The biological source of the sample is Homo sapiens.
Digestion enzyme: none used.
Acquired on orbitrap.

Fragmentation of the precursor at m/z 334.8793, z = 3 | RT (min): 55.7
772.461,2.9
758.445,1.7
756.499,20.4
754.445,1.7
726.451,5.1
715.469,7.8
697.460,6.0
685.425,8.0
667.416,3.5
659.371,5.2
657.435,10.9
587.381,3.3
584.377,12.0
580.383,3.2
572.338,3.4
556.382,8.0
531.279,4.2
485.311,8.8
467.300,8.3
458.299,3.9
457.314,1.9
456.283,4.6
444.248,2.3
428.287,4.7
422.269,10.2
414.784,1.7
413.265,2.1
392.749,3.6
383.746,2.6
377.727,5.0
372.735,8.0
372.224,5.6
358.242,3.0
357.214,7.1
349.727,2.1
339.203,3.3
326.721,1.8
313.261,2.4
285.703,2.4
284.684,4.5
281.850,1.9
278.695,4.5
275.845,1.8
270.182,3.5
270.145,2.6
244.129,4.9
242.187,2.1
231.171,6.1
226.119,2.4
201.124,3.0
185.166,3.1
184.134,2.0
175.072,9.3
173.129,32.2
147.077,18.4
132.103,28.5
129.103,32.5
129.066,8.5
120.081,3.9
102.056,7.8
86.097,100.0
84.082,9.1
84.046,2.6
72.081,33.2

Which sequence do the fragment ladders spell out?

A neutral mass of 1001.616 Da follows from the precursor at m/z 334.8793 with charge 3+.

y ladder from the C-terminus, baseline water + proton = 19.018:
y1 132.103: +113.085 = L/I
y2 231.171: +99.068 = V
y 587.381: +356.210 = an unresolved gap
y 715.469: +128.088 = K
Whole peptide (MH+) minus the last y ion: 287.15 = a gap that fits M + R (order open)

b ions read from the N-terminal end; the starting point is a proton (1.007):
b2 175.072: +174.065 = a gap that fits A + C, or S + S (order open)
b 531.279: +356.207 = an unresolved gap
b 659.371: +128.092 = K
b 772.461: +113.090 = L/I
Spacing between the final b ion and MH+ minus water: 212.15 = a gap that fits L/I + V (order open)

From b 175.072, y 715.469 and the neutral mass: 113.09 = L/I
From b 531.279, y 587.381 and the neutral mass: 115.03 = D

So far the sequence reads [174.065 Da]LKDKLVL, with masses in place of the unread parts. L is written for L/I.

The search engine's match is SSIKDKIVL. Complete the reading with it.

SS weighs 174.064, for the gap of 174.065.
The peptide's calculated mass is 1001.612 Da.

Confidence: 99%
Assignments: 86.097 -> immonium L/I, 72.081 -> immonium V, 173.129 -> int SI-CO, 132.103 -> y1, 147.077 -> a2, 175.072 -> b2, 84.082 -> immonium K-NH3, 485.311 -> int IKDK, 715.469 -> y6, 357.214 -> int IKD, 231.171 -> y2, 697.460 -> y6-H2O, 372.224 -> int KDK, 659.371 -> b6, 377.727 -> b7-H2O²⁺, 244.129 -> int KD, 456.283 -> int DKIV, 531.279 -> b5, 458.299 -> y8²⁺, 587.381 -> y5, 358.242 -> y6²⁺, 201.124 -> int SI, 772.461 -> b7, 270.145 -> b3-H2O, 444.248 -> int SIKD, 242.187 -> int IK, 349.727 -> y6-NH3²⁺, 754.445 -> b7-H2O, 414.784 -> y7²⁺